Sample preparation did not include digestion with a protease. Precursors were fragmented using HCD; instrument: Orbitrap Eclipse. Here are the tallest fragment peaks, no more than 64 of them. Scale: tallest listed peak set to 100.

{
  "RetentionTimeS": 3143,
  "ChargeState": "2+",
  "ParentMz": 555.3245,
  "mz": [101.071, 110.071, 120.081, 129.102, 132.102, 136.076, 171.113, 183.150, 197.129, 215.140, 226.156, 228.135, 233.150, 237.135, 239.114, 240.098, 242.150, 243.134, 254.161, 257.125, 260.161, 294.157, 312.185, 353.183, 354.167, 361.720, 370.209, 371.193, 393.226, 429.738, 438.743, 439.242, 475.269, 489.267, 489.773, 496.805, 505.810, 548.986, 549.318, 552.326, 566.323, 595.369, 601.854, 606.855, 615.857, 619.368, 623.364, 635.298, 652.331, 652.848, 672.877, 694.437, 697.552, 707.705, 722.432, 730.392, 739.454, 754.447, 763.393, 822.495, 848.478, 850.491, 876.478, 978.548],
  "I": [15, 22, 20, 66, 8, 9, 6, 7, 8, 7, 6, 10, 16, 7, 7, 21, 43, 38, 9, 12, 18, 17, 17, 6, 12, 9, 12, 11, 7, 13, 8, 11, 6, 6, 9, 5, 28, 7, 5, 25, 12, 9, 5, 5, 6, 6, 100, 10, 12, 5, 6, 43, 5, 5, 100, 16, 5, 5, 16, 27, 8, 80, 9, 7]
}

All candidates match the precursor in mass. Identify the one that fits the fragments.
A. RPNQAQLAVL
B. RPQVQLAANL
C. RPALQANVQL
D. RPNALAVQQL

RPNALAVQQL, listed as D. Match counts for b and y ions: 4 for A, 6 for B, 6 for C and 11 for D.

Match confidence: 0.99
Peak annotations:
ion	m/z
y1+	132.102
y2+	260.161
b2+	254.161
b4+	439.242
b5+	552.326
b6+	623.364
b6++	312.185
b7+	722.432
b7++	361.720
b8+	850.491
b9+	978.548
y2-H2O+	242.150
y2-NH3+	243.134
y3-H2O+	370.209
y3-NH3+	371.193
b2-NH3+	237.135
a6+	595.369
a7+	694.437
a8+	822.495
internal AV	171.113
internal VQ	228.135
internal QQ	257.125
immonium Q	101.071